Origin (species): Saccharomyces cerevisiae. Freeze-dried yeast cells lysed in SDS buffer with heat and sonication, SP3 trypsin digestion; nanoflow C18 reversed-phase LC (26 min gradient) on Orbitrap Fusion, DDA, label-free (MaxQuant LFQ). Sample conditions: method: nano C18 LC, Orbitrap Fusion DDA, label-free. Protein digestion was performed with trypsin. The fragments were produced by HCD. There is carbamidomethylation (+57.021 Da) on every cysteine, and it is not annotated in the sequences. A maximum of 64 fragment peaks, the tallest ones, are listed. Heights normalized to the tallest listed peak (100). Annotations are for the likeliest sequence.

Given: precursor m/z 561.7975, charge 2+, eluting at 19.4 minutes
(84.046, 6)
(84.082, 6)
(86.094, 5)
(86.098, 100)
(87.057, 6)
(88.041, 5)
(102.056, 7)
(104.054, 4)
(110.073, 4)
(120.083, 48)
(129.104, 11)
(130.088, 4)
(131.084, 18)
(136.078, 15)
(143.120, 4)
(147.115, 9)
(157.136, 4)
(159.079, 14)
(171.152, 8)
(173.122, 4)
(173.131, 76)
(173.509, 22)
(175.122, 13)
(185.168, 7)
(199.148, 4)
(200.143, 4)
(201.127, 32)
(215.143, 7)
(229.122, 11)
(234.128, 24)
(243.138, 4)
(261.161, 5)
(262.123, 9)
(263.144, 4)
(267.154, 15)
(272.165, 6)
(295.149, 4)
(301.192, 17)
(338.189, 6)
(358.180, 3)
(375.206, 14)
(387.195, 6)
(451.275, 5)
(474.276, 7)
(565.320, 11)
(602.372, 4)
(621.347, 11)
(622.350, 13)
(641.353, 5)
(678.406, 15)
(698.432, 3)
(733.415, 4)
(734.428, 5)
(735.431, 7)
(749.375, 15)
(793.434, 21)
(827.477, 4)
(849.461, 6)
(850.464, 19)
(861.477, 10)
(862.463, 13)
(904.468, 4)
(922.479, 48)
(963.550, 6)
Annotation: 175.122 (y1 +R); 338.189 (y2 +Y); 451.275 (y3 +L); 565.320 (y4 +N); 678.406 (y5 +L); 793.434 (y6 +D); 922.479 (y7 +E); 201.127 (b2 +SL); 904.468 (y7-18); 173.131 (a2); 215.143 (int LE-28); 229.122 (int DL); 243.138 (int LE); 84.046 (immonium E-18); 86.098 (immonium L/I); 87.057 (immonium N); 88.041 (immonium D); 102.056 (immonium E); 136.078 (immonium Y)
Top candidate: SLEDLNLYR
Match probability: 99%
Close rivals: none found
Formula: C49H79N13O17
Precursor mass error: +7.8 ppm
Intensity explained: 48%
Bonds covered: 7 of 8
Organism: Saccharomyces cerevisiae
Residues the ladder does not order: S1-L2